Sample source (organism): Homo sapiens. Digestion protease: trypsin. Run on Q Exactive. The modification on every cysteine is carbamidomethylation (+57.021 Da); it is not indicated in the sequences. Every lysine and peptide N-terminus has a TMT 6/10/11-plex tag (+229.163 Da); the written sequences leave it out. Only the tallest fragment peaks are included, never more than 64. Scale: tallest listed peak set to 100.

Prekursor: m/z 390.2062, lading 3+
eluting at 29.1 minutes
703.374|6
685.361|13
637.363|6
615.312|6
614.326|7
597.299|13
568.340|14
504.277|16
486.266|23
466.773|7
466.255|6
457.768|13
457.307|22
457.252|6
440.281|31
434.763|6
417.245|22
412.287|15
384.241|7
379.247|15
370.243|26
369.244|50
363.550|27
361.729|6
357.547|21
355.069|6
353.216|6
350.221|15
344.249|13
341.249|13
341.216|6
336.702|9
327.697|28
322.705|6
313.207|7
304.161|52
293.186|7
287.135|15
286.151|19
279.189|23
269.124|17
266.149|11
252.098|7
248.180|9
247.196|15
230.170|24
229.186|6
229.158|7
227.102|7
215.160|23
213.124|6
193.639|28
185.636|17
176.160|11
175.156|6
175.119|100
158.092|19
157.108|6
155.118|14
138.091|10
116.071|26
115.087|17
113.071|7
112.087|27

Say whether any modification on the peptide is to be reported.
Yes. Mods: phosphorylation on S4.

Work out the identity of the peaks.
y1 +R = 175.12, y2 +E = 304.16, y3 +I = 417.25, b1++ +R = 193.64, b2 +A = 457.31, b2++ = 229.16, b3++ +Q = 293.19, y1-H2O = 157.11, y1-NH3 = 158.09, y2-H2O = 286.15, y2-NH3 = 287.14, y4-H3PO4 = 486.27, y5-H3PO4 = 614.33, y6-H3PO4 = 685.36, b2-NH3 = 440.28, b3-NH3 = 568.34, b4-H3PO4++ = 327.70, b5-H3PO4++ = 384.24, prec-H3PO4+++ = 357.55, imm. R-NH3 = 112.09, cleaved tag = 230.17

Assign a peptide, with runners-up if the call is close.
RAQS(ph)IER
Confidence: 99%

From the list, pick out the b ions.
b1, b2 and b3.